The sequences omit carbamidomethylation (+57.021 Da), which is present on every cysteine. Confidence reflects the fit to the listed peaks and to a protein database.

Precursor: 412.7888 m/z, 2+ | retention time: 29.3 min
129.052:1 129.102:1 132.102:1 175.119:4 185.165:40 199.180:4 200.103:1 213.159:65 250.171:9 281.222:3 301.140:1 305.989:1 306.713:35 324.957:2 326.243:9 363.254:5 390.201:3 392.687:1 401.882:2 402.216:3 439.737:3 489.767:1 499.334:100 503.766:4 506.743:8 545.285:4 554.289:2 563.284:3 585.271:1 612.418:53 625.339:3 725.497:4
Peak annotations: 175.119 (y1), 185.165 (a2), 213.159 (b2), 250.171 (y4²⁺), 306.713 (y5²⁺), 326.243 (b3), 363.254 (y6²⁺), 499.334 (y4), 612.418 (y5), 725.497 (y6)
Possible identities:
1. VIIPVKR, 90%
Modified residues: none
Theoretical neutral mass: 823.5644 Da
Precursor error: -1.6 ppm
Matched intensity: 85%
From protein: Receptor-type tyrosine-protein phosphatase alpha (PTPRA, P18433)
Residues: 575-581
Protein's organism: Homo sapiens
Precursor neutral mass: 823.563 Da
Residues the ladder does not order: P4-K6

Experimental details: Sample source (organism): Homo sapiens. Proteins were proteolysed with trypsin. Fragmentation type: HCD.